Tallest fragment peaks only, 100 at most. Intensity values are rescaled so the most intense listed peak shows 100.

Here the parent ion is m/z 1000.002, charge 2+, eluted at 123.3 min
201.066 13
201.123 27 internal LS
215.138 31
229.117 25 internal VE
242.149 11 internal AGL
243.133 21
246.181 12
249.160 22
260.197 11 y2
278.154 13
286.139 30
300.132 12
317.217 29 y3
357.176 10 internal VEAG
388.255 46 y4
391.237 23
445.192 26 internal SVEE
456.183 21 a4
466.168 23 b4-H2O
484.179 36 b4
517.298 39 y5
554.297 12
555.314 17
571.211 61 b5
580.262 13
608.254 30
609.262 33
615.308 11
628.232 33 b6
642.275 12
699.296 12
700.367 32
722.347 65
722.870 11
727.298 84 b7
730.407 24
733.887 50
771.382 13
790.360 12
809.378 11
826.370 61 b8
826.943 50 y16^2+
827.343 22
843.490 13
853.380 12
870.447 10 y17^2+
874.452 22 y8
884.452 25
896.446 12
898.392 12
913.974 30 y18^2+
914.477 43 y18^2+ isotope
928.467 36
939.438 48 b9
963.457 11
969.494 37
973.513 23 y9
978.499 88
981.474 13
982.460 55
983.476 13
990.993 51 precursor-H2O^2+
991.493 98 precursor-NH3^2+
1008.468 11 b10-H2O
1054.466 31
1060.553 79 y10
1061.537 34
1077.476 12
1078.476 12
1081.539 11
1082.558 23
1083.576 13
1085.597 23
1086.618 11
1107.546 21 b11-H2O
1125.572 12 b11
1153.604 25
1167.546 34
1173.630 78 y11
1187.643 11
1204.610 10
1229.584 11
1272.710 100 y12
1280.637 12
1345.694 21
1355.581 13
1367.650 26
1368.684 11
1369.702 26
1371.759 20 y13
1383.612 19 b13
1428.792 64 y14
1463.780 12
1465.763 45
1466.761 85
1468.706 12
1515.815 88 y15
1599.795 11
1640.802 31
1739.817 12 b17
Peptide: [Carbamyl]-ESSHSGVVLSVEEVEAGLK
Certainty: 0.99
Not ruled out: -
Cleavages seen: 16 of 18
From protein: Eukaryotic translation initiation factor 4E transporter (EIF4ENIF1, Q9NRA8)

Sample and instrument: The sample originates from Homo sapiens. Recorded for this sample: run type: fraction series; material: cell lysate tryptic digest; method: 2D SCX-RP UHPLC-MS/MS, long gradients; fraction: SCX 10 mM salt step. Enzyme: trypsin. The experiment used HCD for fragmentation.